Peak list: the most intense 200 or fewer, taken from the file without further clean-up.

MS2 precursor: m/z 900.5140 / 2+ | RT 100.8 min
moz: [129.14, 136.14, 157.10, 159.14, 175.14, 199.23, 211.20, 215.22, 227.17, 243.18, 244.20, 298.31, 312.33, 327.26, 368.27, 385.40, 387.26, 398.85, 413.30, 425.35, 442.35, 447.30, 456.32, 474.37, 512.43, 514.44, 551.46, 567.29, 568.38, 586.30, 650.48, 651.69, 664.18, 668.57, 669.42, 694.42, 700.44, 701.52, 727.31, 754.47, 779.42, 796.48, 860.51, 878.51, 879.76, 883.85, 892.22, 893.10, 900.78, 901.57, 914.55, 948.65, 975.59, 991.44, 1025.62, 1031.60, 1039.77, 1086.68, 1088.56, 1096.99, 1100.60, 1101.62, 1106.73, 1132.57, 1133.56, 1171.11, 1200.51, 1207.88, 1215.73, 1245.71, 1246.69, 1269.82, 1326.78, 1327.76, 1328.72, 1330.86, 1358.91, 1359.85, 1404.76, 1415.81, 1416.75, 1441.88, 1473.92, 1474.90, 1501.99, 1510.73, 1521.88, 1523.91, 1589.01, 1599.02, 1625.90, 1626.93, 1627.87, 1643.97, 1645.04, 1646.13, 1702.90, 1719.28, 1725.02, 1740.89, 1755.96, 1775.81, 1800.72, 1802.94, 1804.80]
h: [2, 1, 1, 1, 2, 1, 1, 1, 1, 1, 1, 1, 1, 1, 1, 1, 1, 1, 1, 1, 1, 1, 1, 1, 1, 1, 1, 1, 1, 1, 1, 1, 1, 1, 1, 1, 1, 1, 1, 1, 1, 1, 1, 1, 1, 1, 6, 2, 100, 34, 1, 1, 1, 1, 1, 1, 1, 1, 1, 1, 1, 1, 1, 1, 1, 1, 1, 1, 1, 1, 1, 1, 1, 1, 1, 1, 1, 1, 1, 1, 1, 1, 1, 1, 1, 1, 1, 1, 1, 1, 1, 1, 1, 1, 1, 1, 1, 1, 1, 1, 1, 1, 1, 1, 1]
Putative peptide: RGIFPEGFVELLGPLR
Confidence: 99%
Also possible: -
Modifications: none
Chemical formula: C85H134N22O21
Calculated mass: 1799.0094 Da
Mass error: +2.3 ppm
Cleavages seen: 9 of 15
Protein: Dynamin-binding protein (DNMBP, Q6XZF7)
Residues: 191-206
Organism: Homo sapiens
Stretches of unproven order: G2-I3, P5-E6, G7-E10, P14-L15
Identified fragments: a1 = 129.14, y1-18 = 157.10, y1 = 175.14, b3 = 327.26, y3-17 = 368.27, y3 = 385.40, y4-17 = 425.35, y4 = 442.35, b4-18 = 456.32, b4 = 474.37, y6-18 = 650.48, y6 = 668.57, y6 13C = 669.42, b6 = 700.44, b6 13C = 701.52, y7-18 = 779.42, y8-18 = 878.51, a9 = 975.59, y9-18 = 1025.62, y10 = 1100.60, y10 13C = 1101.62, b10 = 1132.57, b10 13C = 1133.56, b11 = 1245.71, b11 13C = 1246.69, y12 = 1326.78, y12 13C = 1327.76, a12 = 1330.86, b12 = 1358.91, b12 13C = 1359.85, b13 = 1415.81, b13 13C = 1416.75, y13 = 1473.92, y13 13C = 1474.90, y15 = 1643.97, y15 13C = 1645.04

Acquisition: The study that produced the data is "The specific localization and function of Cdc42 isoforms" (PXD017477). Organism(s): Homo sapiens. Recorded for this sample: strain: HEK; material: cell lysate; extract: GFP-Trap immunoprecipitation, on-bead trypsin/LysC digest; time: 2 days after transfection. Cleaved with trypsin. The fragmentation method was HCD, and the measurements were made on Orbitrap Fusion. MS2 resolution: low (0.5 m/z tolerance).